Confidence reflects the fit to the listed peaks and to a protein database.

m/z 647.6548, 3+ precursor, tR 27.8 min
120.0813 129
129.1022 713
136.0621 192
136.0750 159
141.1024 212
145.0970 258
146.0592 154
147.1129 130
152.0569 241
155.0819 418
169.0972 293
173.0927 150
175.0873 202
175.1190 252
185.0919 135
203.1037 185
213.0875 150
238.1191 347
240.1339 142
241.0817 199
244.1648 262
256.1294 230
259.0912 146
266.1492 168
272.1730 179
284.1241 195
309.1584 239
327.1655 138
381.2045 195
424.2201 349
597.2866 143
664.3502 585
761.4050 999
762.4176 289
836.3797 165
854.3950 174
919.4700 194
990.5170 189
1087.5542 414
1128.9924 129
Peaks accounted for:
141.1024: internal-PA-CO
145.0970: a2
155.0819: b2-H2O
169.0972: internal-PA
173.0927: b2
175.1190: y1
185.0919: internal-PS
238.1191: internal-PAS-H2O
240.1339: internal-APA
241.0817: internal-EE-H2O
256.1294: internal-PAS
259.0912: internal-EE
266.1492: internal-PPA
272.1730: y2
284.1241: b3-H2O
327.1655: internal-PASA
381.2045: y7(2+)
424.2201: internal-PPASA
664.3502: y6
761.4050: y7
836.3797: b9-H2O
854.3950: b9
919.4700: y9
990.5170: y10
1087.5542: y11
Rank 1: ATEEPPASAPASAPPSAHPR - 0.90
Modified residues: none
Chemical formula: C83H129N25O29
Intensity explained: 67%
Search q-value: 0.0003
Stretches of unproven order: A1-T2, E3-A9, S12-A13, P15-H18

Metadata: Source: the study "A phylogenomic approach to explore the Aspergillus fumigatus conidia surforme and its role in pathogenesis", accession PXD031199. Sample conditions: material: conidial surface peptides (trypsin shaving); medium: potato dextrose agar. Digestion protease: trypsin. MS instrument: Q Exactive HF.